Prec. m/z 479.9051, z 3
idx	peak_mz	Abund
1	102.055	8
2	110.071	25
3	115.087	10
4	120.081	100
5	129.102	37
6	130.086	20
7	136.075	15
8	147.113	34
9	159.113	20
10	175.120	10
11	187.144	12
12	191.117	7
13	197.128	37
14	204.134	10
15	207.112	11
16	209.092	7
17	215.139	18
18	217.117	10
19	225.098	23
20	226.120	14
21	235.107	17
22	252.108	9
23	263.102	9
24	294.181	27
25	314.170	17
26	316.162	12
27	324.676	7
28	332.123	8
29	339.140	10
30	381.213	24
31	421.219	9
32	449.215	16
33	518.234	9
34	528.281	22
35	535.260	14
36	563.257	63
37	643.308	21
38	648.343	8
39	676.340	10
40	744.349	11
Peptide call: ELSHNITDFSFK (99%)
Modifications: none | Mass error: -0.1 ppm | Bond coverage: 6 of 11 | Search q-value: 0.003 | From protein: High molecular weight rhoptry protein 3 (RhopH3, Q8I395) | Residues: 402-413 | Precursor neutral mass: 1436.693 Da | Stretches of unproven order: E1-I6
Peak annotations:
a1	102.06
imm(H)	110.07
imm(F)	120.08
y1-H2O	129.10
y1-NH3	130.09
y1	147.11
internal-FS-CO	207.11
a2	215.14
internal-SH	225.10
internal-FS	235.11
internal-HN	252.11
internal-DF	263.10
y2	294.18
internal-SHN	339.14
y3	381.21
b4-H2O	449.22
y4	528.28
b5-H2O	563.26
y5	643.31
b6-H2O	676.34
y6	744.35

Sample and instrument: The sample was obtained from Plasmodium falciparum 3D7. Digestion was done with trypsin. Peptides were fragmented with HCD and the spectra were recorded on Q Exactive HF.